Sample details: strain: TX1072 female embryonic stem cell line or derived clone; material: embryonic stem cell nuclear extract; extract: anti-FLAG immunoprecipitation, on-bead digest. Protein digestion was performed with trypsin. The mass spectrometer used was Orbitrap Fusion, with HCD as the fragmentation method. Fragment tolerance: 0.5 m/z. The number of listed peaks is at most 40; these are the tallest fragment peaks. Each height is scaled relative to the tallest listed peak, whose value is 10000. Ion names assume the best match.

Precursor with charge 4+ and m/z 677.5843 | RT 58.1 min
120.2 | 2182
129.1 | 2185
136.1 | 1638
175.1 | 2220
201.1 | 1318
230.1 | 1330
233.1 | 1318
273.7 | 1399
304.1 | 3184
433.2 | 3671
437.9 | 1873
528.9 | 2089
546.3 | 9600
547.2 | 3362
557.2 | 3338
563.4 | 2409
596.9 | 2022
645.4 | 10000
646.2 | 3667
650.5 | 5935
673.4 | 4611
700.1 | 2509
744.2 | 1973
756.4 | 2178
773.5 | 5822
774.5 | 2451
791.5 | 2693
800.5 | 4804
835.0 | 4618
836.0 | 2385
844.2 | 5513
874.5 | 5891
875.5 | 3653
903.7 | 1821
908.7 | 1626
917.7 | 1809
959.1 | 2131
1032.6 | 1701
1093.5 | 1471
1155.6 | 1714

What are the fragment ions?
175.1 -> y1 +R; 304.1 -> y2 +E; 433.2 -> y3 +E; 546.3 -> y4 +L; 273.7 -> y4++; 645.4 -> y5 +V; 773.5 -> y6 +Q; 874.5 -> y7 +T; 437.9 -> y7++; 528.9 -> b9++; 650.5 -> b11++ +QD; 700.1 -> b12++ +V; 800.5 -> b14++ +SN; 844.2 -> b15++ +S; 917.7 -> b16++ +F; 756.4 -> y6-NH3; 791.5 -> b14-H2O++; 835.0 -> b15-H2O++; 908.7 -> b16-H2O++; 959.1 -> b17-H2O++; 673.4 -> parent-H2O++++; 120.2 -> imm(F); 547.2 -> y4 13C; 646.2 -> y5 13C; 774.5 -> y6 13C; 875.5 -> y7 13C

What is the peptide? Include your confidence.
EELKRDLGDQDVSNSFTQVLEER
Confidence: 99%
Close rivals: nothing close

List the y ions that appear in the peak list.
y1, y2, y3, y4, y5, y6 and y7.

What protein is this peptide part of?
NEDD4-binding protein 3 (N4bp3, Q8C7U1), residues 260 to 282.

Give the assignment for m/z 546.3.
The annotation at m/z 546.3 is y4, which stands for the last 4 residues (LEER), charge 1+.